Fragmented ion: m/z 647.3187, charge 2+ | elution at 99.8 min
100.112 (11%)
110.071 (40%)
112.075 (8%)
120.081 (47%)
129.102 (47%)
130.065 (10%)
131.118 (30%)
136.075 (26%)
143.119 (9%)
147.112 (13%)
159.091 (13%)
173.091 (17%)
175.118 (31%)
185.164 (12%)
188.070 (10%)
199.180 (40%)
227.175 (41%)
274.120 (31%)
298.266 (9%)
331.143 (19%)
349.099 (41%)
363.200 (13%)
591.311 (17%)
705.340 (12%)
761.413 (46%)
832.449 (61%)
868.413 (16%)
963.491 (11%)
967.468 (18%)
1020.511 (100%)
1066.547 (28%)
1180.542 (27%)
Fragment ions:
y1 +R 175.12
y3 +TS 363.20
y5 +LD 591.31
y7 +GI 761.41
y8 +A 832.45
y9 +M 963.49
y10 +G 1020.51
y11 +C(cam) 1180.54
b2 +IC(cam) 274.12
b3 +G 331.14
internal IL-CO 199.18
internal IL 227.18
internal C(cam)GM 349.10
Best hit: IC(cam)GMAGILDTSR
Probability correct: 99%
Theoretical neutral mass: 1292.6217 Da; Precursor error: +0.9 ppm; Share of listed intensity explained: 56%; Bonds covered: 8 of 11; From protein: L-lactate dehydrogenase (PBANKA_1117700, A0A509AKK4); Location: 139-150; Taxon: Plasmodium berghei; Precursor neutral mass: 1292.623 Da; Order not fixed by the main ion series: G6-I7, L8-D9, T10-S11

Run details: Proteolysis was carried out with trypsin. The instrument in this experiment was Q Exactive Plus.